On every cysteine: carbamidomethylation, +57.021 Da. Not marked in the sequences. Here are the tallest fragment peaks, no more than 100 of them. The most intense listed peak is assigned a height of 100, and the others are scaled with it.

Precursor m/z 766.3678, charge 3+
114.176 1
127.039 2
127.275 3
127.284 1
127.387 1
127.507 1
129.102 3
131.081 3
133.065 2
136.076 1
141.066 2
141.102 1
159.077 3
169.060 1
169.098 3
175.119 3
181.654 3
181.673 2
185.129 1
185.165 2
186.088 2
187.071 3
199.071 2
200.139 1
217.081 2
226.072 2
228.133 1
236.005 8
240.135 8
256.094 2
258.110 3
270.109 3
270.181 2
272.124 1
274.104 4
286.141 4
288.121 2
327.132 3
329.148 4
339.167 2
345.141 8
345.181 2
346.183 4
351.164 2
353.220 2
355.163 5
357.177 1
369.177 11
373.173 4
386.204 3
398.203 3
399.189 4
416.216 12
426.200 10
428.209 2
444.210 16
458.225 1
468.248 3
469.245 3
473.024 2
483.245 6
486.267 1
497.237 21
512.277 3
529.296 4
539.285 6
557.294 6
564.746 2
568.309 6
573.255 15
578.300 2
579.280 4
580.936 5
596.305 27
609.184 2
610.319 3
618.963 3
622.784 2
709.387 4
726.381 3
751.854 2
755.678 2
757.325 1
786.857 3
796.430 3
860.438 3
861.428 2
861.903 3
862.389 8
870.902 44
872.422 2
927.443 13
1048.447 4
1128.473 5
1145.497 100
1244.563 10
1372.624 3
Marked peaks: 175.12 = y1 +R, 346.18 = y3 +GN, 483.25 = y4 +H, 862.39 = y7 +SYE, 1048.45 = y9 +GE, 1145.50 = y10 +P, 573.26 = y10(2+), 1244.56 = y11 +V, 622.78 = y11(2+), 1372.62 = y12 +Q, 786.86 = y14(2+) +AE, 870.90 = y16(2+) +PA, 927.44 = y17(2+) +I, 159.08 = b2 +AS, 288.12 = b3 +E, 345.14 = b4 +G, 444.21 = b5 +V, 557.29 = b6 +I, 796.43 = b9 +PAA, 1128.47 = y10-NH3, 564.75 = y10-NH3(2+), 861.90 = y16-H2O(2+), 141.07 = b2-H2O, 270.11 = b3-H2O, 327.13 = b4-H2O, 426.20 = b5-H2O, 539.29 = b6-H2O, 131.08 = a2, 416.22 = a5, 529.30 = a6, 141.10 = internal PA-CO, 169.06 = internal EG-H2O, 169.10 = internal PA, 187.07 = internal EG, 199.07 = internal SE-H2O, 200.14 = internal QV-CO, 217.08 = internal SE, 228.13 = internal QV, 240.14 = internal PAA, 256.09 = internal SEG-H2O, 258.11 = internal EQ, 270.18 = internal GVI, 272.12 = internal AAE, 274.10 = internal SEG, 286.14 = internal EGV, 329.15 = internal AEQ, 339.17 = internal EQV-H2O, 353.22 = internal IPAA, 357.18 = internal EQV, 369.18 = internal PAAE, 373.17 = internal SEGV, 497.24 = internal PAAEQ, 596.31 = internal PAAEQV, 136.08 = immonium Y
Suggested sequence: ASEGVIPAAEQVPGESYEHGNR [very strong, 99%]
Mods: none
Precursor mass error: +4.2 ppm
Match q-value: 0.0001
Protein match: Transcription termination/antitermination protein NusA (nusA, P9WIV3)
Taxon: Mycobacterium tuberculosis

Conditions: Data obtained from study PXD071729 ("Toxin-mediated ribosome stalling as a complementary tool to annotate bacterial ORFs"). Origin (species): Mycobacterium tuberculosis H37Rv. Digestion protease: trypsin. Acquisition was done on Orbitrap Eclipse.